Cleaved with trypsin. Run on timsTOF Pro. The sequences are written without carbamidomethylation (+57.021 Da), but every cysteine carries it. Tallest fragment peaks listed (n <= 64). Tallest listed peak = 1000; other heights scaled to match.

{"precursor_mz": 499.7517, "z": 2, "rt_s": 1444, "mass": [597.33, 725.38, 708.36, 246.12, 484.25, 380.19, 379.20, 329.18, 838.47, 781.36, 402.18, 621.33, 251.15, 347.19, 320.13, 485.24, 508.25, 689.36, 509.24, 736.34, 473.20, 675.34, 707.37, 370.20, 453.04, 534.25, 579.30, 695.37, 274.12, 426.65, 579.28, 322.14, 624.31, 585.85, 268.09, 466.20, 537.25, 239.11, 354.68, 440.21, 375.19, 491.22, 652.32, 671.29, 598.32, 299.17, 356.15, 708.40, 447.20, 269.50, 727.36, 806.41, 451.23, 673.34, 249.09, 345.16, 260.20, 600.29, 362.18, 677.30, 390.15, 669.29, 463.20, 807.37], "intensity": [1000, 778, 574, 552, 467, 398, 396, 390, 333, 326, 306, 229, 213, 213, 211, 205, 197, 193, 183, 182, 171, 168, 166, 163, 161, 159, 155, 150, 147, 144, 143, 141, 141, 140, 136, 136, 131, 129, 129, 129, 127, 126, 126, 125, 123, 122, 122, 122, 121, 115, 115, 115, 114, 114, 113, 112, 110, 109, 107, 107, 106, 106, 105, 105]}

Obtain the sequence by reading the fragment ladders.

In neutral form, the 2+ precursor at m/z 499.7517 has a mass of 997.489 Da.

y fragments, read from the C-terminus, starting with one water and one proton (19.018):
y? 347.19: +328.17 = a gap that this step does not resolve
y? 484.25: +137.06 = H
y? 597.33: +113.08 = L/I
y? 725.38: +128.05 = Q
y? 838.47: +113.09 = L/I
Between the last y ion and the whole peptide (MH+): 160.03 = C(+57.02)

b ions read from the N-terminal end; the starting point is a proton (1.007):
b2 274.12: +273.11 = a gap consistent with C(+57.02) + L/I, or S + W
b3 402.18: +128.06 = Q
b5 652.32: +250.14 = a gap consistent with H + L/I
b6 781.36: +129.04 = E
MH+ - H2O - last b ion: 199.13 = a gap consistent with A + K

These singly charged ions give only part of the sequence: CLQLHE(199.13 Da). Read L as L or I.

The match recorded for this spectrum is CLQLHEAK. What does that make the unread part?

199.13 = AK (calculated 199.132)
Its calculated mass is 997.502 Da, and the precursor gives 997.489.

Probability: 99%
Identified fragments:
| m/z | ion |
|---|---|
| 347.19 | y3 |
| 484.25 | y4 |
| 597.33 | y5 |
| 299.17 | y5^2 |
| 725.38 | y6 |
| 838.47 | y7 |
| 274.12 | b2 |
| 402.18 | b3 |
| 652.32 | b5 |
| 781.36 | b6 |
| 329.18 | y3-H2O |
| 707.37 | y6-H2O |
| 708.36 | y6-NH3 |
| 354.68 | y6-NH3^2 |
| 246.12 | a2 |
| 251.15 | internal-LH |
| 362.18 | internal-LHE-H2O |
| 379.20 | internal-QLH |
| 380.19 | internal-LHE |
| 451.23 | internal-LHEA |
| 508.25 | internal-QLHE |